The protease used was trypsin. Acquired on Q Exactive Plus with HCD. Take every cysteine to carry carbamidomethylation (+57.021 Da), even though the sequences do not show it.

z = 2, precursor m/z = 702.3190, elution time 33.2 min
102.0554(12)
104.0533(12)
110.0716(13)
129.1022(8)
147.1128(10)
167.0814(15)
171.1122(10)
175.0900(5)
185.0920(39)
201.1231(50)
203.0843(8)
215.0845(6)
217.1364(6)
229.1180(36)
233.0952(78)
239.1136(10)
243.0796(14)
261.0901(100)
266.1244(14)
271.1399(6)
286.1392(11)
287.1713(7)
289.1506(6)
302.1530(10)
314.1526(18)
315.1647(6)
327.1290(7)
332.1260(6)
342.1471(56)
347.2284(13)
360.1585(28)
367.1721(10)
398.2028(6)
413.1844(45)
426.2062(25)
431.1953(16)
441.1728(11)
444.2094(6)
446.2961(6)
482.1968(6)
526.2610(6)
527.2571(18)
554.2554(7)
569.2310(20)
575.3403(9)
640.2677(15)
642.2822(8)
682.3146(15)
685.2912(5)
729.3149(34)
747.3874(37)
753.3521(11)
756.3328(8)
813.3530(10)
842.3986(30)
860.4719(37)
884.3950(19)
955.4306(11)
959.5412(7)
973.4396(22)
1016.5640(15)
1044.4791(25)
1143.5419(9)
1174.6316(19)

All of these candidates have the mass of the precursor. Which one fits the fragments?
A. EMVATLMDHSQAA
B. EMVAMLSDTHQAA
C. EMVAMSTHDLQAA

Answer: B

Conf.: 0.99
Ion assignments: a1 (102.0554), Imm-M (104.0533), Imm-H (110.0716), VA internal (171.1122), AM-CO internal (175.0900), LS internal (201.1231), AM internal (203.0843), a2 (233.0952), TH internal (239.1136), b2-H2O (243.0796), b2 (261.0901), HQ internal (266.1244), y3-H2O (271.1399), y3 (289.1506), MVA internal (302.1530), b3-H2O (342.1471), b3 (360.1585), THQ internal (367.1721), b4-H2O (413.1844), y4 (426.2062), b4 (431.1953), SDTH internal (441.1728), DTHQ internal (482.1968), y5 (527.2571), y6 (642.2822), y7 (729.3149), y8 (842.3986), y9-H2O (955.4306), y9 (973.4396), y10 (1044.4791), y11 (1143.5419)